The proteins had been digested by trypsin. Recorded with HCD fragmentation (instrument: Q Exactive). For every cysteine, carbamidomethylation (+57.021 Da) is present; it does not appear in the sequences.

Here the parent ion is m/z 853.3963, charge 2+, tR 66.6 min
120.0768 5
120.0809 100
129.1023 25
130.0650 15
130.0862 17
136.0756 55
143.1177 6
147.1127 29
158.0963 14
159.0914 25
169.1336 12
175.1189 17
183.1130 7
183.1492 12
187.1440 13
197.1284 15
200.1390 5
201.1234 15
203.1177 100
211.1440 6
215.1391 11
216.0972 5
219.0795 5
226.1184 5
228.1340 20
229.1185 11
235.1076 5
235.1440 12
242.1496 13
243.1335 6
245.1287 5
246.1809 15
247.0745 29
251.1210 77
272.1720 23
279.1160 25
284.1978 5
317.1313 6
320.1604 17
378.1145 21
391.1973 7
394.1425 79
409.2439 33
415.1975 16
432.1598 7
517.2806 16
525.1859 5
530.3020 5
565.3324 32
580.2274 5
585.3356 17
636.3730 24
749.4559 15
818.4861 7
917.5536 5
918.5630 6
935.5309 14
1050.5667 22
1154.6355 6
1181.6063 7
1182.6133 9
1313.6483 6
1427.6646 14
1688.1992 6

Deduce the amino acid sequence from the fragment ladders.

The precursor is at m/z 853.3963, its charge is 2+, and its neutral mass is 1704.778 Da.

Series: y; read from: C-terminus; start: water plus a proton (19.018):
y1 147.1127: +128.0949 = K
y2 246.1809: +99.0682 = V
y3 409.2439: +163.0630 = Y
y(n) 565.3324: +156.0885 = a mass that would fit R, or G + V
y(n) 636.3730: +71.0406 = A
y(n) 749.4559: +113.0829 = L/I
y(n) 935.5309: +186.0750 = W
y(n) 1050.5667: +115.0358 = D
y(n) 1181.6063: +131.0396 = M
y(n) 1427.6646: +246.0583 = a mass that would fit D + M
What remains between the final y ion and the whole peptide (MH+)? 278.12 = a mass that would fit F + M

The b-ion series, read from the N-terminus, with a start of 1.007 (one proton):
b2 279.1160: +278.1087 = a mass that would fit D + Y, or F + M
b3 394.1425: +115.0265 = D
b4 525.1859: +131.0434 = M

These singly charged ions give only part of the sequence: (278.1087 Da)DMMDWLA(156.0885 Da)YVK. Any L could be I.

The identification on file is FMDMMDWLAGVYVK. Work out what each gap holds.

- FM: calculated 278.109, observed 278.1087
- GV: calculated 156.090, observed 156.0885
Peptide mass: 1704.771 Da (calculated).

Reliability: 99%
Annotation: 147.1127: y1; 246.1809: y2; 409.2439: y3; 565.3324: y5; 636.3730: y6; 749.4559: y7; 935.5309: y8; 1050.5667: y9; 1181.6063: y10; 1427.6646: y12; 279.1160: b2; 394.1425: b3; 525.1859: b4; 129.1023: y1-H2O; 130.0862: y1-NH3; 517.2806: y9-NH3++; 251.1210: a2; 219.0795: internal MD-CO; 228.1340: internal AGV; 242.1496: internal LAG; 247.0745: internal MD; 320.1604: internal GVY; 378.1145: internal MDM; 391.1973: internal AGVY; 415.1975: internal DWL; 120.0809: imm F; 136.0756: imm Y; 159.0914: imm W; 1182.6133: y10 13C